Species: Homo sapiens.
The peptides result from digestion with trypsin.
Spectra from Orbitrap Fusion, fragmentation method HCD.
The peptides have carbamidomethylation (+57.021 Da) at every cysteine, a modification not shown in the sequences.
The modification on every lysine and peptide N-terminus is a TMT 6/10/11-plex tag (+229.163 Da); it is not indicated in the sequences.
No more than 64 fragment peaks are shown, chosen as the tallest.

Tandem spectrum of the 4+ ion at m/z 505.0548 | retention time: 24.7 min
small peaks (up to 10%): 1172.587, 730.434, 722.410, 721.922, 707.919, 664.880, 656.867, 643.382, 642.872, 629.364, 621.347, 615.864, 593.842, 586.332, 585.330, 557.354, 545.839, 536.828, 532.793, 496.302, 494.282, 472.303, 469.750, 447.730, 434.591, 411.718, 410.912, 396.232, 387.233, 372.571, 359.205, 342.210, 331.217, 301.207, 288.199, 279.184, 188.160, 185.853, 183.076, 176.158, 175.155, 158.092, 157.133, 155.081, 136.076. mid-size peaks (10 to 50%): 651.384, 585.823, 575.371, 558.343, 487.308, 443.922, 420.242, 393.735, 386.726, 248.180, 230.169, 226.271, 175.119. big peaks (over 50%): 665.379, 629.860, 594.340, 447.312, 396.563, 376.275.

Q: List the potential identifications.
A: RKAEEDAALQAK - 99%

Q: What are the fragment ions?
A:
* 230.169 = intact tag
* 376.275 = y1
* 396.563 = b6+++
* 420.242 = b7+++
* 443.922 = b8+++
* 447.312 = y2
* 472.303 = b4++
* 536.828 = b5++
* 558.343 = y3-NH3
* 575.371 = y3
* 585.823 = b6-NH3++
* 594.340 = b6++
* 621.347 = b7-NH3++
* 629.860 = b7++
* 656.867 = b8-NH3++
* 665.379 = b8++
* 721.922 = b9++

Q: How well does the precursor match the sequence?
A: With a calculated m/z of 505.0557, the error comes to -1.7 ppm.

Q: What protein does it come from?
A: Treacle protein (TCOF1, Q13428), residues 63 to 74.